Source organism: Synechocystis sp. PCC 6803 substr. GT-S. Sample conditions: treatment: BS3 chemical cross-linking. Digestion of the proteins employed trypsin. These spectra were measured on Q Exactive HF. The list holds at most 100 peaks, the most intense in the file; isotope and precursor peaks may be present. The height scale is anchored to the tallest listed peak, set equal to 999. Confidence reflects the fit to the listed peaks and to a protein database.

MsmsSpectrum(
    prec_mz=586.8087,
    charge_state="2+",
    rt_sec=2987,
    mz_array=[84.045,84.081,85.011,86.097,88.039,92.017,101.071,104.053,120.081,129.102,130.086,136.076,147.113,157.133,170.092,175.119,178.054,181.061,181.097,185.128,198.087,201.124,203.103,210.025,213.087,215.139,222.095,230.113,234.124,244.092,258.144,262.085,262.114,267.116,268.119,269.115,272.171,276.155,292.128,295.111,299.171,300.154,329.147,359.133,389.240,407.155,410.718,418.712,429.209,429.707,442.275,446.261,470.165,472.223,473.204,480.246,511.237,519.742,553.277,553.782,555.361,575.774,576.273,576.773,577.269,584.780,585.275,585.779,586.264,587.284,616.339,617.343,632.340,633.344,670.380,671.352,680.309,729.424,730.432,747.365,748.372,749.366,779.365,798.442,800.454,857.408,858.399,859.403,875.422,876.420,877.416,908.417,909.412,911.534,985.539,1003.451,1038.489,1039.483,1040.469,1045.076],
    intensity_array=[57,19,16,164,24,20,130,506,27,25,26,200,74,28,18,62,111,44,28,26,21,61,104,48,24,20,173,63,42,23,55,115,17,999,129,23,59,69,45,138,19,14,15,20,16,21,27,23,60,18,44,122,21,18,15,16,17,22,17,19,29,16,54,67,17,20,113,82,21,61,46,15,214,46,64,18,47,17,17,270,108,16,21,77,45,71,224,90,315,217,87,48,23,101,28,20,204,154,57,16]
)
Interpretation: NM(ox)LQDLGLPR (0.99)
Mods: oxidation on M2
Elemental formula: C49H85N15O16S
Mass error: +0.8 ppm
Matched intensity: 19%
Bonds covered: 7 of 9
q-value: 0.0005
Source protein: Slr0058 protein (slr0058, Q55149)
Organism: Synechocystis sp.
Observed mass: 1171.603 Da
Order not fixed by the main ion series: N1-M2, G7-L8
Ions assigned:
M immonium: 104.053
L/I immonium: 86.097
Q immonium: 101.071
b2: 262.085
y8: 911.534
y7: 798.442
y6: 670.380
y1: 175.119
y2: 272.171
Q-NH3 immonium: 84.045
y4: 442.275
y5: 555.361
D immonium: 88.039
b2-CH4SO: 198.087
Probable co-eluting peptide: MYQDWGLEK, charge 2, m/z 585.27; its peaks: y1 147.113, y2 276.155, b2 295.111, y3 389.240, y4 446.261, y5 632.340, y6 747.365, y7 875.422, y8 1038.489